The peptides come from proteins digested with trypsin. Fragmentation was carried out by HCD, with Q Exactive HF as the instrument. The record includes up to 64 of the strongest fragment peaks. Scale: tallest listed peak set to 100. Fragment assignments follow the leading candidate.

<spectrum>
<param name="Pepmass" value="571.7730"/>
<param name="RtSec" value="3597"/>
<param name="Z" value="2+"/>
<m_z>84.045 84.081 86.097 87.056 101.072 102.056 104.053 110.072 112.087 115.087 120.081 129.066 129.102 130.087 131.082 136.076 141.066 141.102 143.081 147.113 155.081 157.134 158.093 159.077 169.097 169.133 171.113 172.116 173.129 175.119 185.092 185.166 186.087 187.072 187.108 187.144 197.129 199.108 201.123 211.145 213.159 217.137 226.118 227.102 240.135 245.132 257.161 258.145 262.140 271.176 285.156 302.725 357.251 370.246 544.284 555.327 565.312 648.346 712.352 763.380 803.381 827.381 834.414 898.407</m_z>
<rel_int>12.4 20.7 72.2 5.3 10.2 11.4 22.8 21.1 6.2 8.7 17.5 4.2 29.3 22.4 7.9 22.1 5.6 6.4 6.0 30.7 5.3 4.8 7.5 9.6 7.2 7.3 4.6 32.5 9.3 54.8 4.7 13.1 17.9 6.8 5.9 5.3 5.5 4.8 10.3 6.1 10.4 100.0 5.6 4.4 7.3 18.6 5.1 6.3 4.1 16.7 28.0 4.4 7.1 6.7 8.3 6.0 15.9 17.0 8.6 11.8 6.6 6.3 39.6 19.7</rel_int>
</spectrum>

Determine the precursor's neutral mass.
Take the m/z, subtract 1.00728, multiply what remains by 2, and you get 1141.531 Da.

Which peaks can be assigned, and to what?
{"y1 +R": 175.119, "y5": 565.312, "y6 +M[Oxidation]": 712.352, "y7 +D": 827.381, "y8 +A": 898.407, "b2 +MI": 245.132, "y1-NH3": 158.093, "y2-NH3": 257.161, "y6-CH4SO": 648.346, "y7-CH4SO": 763.380, "y8-CH4SO": 834.414, "a2": 217.137, "imm L/I": 86.097, "imm M": 104.053, "imm R-NH3": 112.087, "imm Y": 136.076}

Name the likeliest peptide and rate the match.
MIADM[Oxidation]GAYVR
ID confidence: 99%